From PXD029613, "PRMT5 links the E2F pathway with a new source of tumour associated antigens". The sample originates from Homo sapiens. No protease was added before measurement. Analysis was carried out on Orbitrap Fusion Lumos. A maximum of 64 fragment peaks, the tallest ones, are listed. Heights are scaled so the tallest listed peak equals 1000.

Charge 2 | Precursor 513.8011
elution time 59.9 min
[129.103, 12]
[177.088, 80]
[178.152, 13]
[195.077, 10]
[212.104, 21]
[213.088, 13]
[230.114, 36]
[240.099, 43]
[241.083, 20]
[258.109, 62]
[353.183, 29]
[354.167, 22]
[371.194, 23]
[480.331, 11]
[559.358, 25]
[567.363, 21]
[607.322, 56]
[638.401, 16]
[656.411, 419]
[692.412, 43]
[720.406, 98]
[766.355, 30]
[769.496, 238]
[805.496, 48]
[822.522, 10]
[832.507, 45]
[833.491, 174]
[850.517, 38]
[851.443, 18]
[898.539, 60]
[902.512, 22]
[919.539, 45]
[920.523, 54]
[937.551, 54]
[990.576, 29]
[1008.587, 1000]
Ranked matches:
1) QELPRLLSA, probability 0.99
PTMs: none
Molecular formula: C45H79N13O14
Theoretical neutral mass: 1025.5869 Da
Error: +0.7 ppm
Share of listed intensity explained: 57%
Backbone bonds with an ion: 6 of 8
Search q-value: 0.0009
Protein's organism: Homo sapiens
Measured neutral mass: 1025.588 Da
Order taken from the database: R5-L7
Peak assignments: 656.411 y6, 769.496 y7, 833.491 b7-NH3, 720.406 b6-NH3, 177.088 y2, 258.109 b2, 898.539 y8, 607.322 b5-NH3, 937.551 b8, 920.523 b8-NH3, 919.539 b8-H2O, 832.507 b7-H2O, 240.099 b2-H2O, 850.517 b7, 230.114 a2, 353.183 b3-H2O, 559.358 y5, 371.194 b3, 354.167 b3-NH3, 567.363 internal PRLLS, 241.083 b2-NH3, 638.401 y6-H2O, 480.331 internal LPRL, 822.522 a7